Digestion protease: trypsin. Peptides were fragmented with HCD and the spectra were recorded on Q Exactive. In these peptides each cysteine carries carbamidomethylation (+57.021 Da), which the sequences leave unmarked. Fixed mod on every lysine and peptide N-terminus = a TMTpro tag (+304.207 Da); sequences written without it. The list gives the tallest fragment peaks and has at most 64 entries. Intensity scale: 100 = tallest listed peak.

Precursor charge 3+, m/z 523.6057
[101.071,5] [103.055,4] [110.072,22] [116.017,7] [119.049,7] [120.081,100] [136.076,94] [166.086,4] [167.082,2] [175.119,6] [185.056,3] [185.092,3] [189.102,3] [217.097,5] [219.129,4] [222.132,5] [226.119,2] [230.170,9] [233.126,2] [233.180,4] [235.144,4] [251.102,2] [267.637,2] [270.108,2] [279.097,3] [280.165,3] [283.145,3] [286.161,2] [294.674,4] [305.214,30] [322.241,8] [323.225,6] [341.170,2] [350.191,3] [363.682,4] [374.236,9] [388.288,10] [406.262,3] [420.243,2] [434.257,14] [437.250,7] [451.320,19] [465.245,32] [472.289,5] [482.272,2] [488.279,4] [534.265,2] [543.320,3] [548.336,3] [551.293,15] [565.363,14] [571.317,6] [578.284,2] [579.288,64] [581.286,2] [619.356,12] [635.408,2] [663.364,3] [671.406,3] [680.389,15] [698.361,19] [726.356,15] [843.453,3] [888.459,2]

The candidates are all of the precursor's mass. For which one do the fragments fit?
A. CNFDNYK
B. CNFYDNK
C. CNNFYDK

Choice B, CNFYDNK. Tally of matched b and y ions: 5 for A, 7 for B and 3 for C.

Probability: 99%
Peak labels: y1 = 451.320, y2 = 565.363, y3 = 680.389, y4 = 843.453, b1 = 465.245, b2 = 579.288, b3 = 726.356, y2-NH3 = 548.336, y3-NH3 = 663.364, a1 = 437.250, a2 = 551.293, a3 = 698.361, internal YD-CO = 251.102, internal YD = 279.097, Imm-F = 120.081, Imm-Y = 136.076, cleaved tag = 305.214